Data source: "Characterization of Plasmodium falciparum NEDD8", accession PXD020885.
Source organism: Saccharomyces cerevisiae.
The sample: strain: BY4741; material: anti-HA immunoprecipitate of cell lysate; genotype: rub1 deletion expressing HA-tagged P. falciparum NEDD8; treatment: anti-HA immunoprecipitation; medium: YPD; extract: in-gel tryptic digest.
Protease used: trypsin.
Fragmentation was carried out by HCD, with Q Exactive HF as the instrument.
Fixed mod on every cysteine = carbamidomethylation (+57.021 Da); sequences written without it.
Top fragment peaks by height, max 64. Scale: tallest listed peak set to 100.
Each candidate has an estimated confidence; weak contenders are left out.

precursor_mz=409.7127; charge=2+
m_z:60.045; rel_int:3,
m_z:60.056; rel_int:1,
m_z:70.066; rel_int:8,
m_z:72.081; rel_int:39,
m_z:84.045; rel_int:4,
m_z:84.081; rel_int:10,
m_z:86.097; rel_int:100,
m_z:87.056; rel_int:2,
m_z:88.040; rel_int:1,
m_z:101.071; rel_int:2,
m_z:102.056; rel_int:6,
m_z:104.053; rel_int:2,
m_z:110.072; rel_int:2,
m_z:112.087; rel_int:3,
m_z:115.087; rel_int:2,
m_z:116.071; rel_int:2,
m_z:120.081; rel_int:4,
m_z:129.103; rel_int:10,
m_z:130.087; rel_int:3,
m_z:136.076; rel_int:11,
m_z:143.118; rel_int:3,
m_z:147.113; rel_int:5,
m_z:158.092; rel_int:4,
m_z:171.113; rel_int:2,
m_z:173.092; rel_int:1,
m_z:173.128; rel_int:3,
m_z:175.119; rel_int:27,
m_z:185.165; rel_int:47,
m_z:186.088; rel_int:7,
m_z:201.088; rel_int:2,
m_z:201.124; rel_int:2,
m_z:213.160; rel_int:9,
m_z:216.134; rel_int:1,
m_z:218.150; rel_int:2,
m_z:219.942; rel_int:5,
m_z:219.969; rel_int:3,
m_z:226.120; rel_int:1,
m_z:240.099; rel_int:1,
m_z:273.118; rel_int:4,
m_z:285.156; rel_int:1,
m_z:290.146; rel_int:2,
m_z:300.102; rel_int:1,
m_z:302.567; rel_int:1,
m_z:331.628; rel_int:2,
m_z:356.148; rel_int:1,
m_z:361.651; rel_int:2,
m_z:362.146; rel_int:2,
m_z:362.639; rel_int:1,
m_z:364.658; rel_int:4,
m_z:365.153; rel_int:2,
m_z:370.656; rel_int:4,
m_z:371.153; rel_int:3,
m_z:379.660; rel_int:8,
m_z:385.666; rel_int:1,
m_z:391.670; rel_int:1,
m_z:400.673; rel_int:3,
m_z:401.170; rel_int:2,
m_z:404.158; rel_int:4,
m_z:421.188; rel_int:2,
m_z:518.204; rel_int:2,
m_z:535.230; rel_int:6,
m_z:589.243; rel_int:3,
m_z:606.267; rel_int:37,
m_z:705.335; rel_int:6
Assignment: LVANMDR [0.99]
Chemical formula: C33H59N11O11S | Monoisotopic mass: 817.4116 Da | Precursor error: -0.9 ppm | Explained intensity: 70% | Cleavages seen: 6 of 6 | Protein match: Cell division control protein 4 (CDC4, P07834) | Protein positions: 250-256
Fragment annotation: 175.119: y1+; 290.146: y2+; 421.188: y3+; 535.230: y4+; 606.267: y5+; 705.335: y6+; 213.160: b2+; 158.092: y1-NH3+; 273.118: y2-NH3+; 404.158: y3-NH3+; 518.204: y4-NH3+; 589.243: y5-NH3+; 185.165: a2+; 143.118: int. VA-CO; 171.113: int. VA; 186.088: int. AN; 285.156: int. VAN; 72.081: imm(V); 86.097: imm(L/I); 87.056: imm(N); 88.040: imm(D); 104.053: imm(M); 112.087: imm(R-NH3)